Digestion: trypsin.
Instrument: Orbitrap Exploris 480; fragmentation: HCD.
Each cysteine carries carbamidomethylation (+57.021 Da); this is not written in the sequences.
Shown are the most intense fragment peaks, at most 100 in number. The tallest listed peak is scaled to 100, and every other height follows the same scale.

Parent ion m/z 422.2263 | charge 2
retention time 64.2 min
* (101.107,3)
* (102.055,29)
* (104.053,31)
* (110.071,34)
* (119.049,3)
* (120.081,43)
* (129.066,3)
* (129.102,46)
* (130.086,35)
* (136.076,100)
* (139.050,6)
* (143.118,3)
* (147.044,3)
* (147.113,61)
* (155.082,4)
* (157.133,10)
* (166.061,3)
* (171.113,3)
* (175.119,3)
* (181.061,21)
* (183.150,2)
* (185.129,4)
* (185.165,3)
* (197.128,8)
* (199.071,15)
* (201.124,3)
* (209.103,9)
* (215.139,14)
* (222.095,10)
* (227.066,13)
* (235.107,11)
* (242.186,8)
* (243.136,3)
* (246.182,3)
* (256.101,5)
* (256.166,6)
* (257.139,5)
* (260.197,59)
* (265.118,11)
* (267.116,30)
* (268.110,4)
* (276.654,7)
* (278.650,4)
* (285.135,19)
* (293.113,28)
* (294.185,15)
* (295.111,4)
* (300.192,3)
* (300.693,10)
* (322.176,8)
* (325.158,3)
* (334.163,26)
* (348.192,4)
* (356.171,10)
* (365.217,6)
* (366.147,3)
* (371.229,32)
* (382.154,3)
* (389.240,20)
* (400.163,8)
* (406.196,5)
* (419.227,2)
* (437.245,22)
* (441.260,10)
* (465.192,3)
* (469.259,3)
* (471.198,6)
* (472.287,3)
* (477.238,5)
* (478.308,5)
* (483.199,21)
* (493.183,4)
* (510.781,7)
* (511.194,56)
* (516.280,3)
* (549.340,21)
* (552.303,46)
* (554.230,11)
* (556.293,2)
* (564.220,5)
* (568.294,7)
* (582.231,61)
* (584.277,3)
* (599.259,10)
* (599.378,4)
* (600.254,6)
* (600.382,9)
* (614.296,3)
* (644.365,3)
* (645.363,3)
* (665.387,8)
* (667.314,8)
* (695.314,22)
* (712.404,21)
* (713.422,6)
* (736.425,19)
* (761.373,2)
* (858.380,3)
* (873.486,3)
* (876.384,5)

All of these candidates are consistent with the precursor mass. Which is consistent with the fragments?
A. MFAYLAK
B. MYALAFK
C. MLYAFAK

B, i.e. MYALAFK.

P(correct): 99%
Annotated peaks: 101.107 = immonium K | 104.053 = immonium M | 120.081 = immonium F | 129.102 = y1-18 | 130.086 = y1-17 | 136.076 = immonium Y | 147.113 = y1 | 256.166 = int. ALA | 267.116 = a2 | 294.185 = y2 | 295.111 = b2 | 348.192 = y3-17 | 365.217 = y3 | 366.147 = b3 | 419.227 = int. YALA | 478.308 = y4 | 549.340 = y5 | 712.404 = y6
Likely also present: EDFHAIYELK, charge 3, m/z 422.21; its peaks: 260.197 = y2 | 389.240 = y3 | 552.303 = y4 | 665.387 = y5 | 736.425 = y6 | 873.486 = y7 | 876.384 = b7